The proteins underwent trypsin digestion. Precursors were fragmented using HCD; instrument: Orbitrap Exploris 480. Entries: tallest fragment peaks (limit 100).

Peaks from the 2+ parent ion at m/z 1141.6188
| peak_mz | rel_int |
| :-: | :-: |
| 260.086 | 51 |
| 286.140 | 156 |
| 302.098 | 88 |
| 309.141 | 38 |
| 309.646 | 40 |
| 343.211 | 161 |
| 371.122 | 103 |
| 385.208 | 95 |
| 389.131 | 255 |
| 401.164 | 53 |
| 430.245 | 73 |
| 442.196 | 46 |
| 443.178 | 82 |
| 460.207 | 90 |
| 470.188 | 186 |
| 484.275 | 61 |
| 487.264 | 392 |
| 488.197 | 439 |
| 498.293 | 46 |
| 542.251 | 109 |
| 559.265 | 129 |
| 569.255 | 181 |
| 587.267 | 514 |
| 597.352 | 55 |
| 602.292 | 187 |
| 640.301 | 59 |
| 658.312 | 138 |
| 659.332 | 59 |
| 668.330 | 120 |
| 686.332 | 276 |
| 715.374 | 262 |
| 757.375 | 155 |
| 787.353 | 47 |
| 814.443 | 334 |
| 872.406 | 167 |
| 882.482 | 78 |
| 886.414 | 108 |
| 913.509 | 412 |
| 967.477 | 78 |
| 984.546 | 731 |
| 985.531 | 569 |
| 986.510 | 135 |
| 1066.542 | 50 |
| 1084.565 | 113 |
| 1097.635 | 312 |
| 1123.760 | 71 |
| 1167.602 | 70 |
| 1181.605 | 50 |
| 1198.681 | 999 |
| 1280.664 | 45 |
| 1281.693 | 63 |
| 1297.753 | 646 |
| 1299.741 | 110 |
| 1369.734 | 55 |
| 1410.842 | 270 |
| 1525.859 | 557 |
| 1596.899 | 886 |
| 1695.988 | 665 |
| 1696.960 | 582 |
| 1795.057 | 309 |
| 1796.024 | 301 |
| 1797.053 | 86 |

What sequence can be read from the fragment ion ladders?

Precursor neutral mass is 2281.223 Da (m/z 1141.6188, charge state 2+).

Reading the y ions from the C-terminus, with water plus a proton (19.018) as the start:
y(n) 343.211: +324.193 = unidentified residues
y(n) 430.245: +87.034 = S
y(n) 487.264: +57.019 = G
y(n) 602.292: +115.028 = D
y(n) 715.374: +113.082 = L/I
y(n) 814.443: +99.069 = V
y(n) 913.509: +99.066 = V
y(n) 984.546: +71.037 = A
y(n) 1097.635: +113.089 = L/I
y(n) 1198.681: +101.046 = T
y(n) 1297.753: +99.072 = V
y(n) 1410.842: +113.089 = L/I
y(n) 1525.859: +115.017 = D
y(n) 1596.899: +71.040 = A
Difference between MH+ and the last y ion: 685.33 = unidentified residues

From a start of one proton (1.007), the b ions read from the N-terminal end:
b(n) 260.086: +259.079 = unidentified residues
b(n) 389.131: +129.045 = E
b(n) 488.197: +99.066 = V
b(n) 587.267: +99.070 = V
b(n) 686.332: +99.065 = V
b(n) 757.375: +71.043 = A
b(n) 872.406: +115.031 = D
b(n) 1084.565: +212.159 = tentatively L/I + V, order unknown
b(n) 1369.734: +285.169 = unidentified residues

From these steps alone: <259.079>EVVVADLVTLAVVLDGS<324.193>. Mass does not tell L from I, so L stands for either.

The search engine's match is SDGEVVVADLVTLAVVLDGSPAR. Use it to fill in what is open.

259.079 Da is SDG, whose residues add up to 259.080.
324.193 Da is PAR, whose residues add up to 324.191.
Calculated mass 2281.217 Da; observed 2281.223 Da.

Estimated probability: 99%
Fragment annotation:
  1198.681 y12
  1596.899 y16
  984.546 y10
  1695.988 y17
  1297.753 y13
  1525.859 y15
  587.267 b6
  488.197 b5
  913.509 y9
  487.264 y5
  814.443 y8
  1097.635 y11
  1795.057 y18
  686.332 b7
  1410.842 y14
  715.374 y7
  389.131 b4
  602.292 y6
  470.188 b5-18
  569.255 b6-18
  872.406 b9
  343.211 y3
  286.140 internal GEV
  757.375 b8
  668.330 b7-18
  1084.565 b11
  371.122 b4-18
  385.208 internal GEVV
  460.207 a5
  302.098 internal DGE
  967.477 b10-18
  430.245 y4
  1167.602 b12-18
  1369.734 b14
  260.086 b3
  1066.542 b11-18
  1280.664 b13-18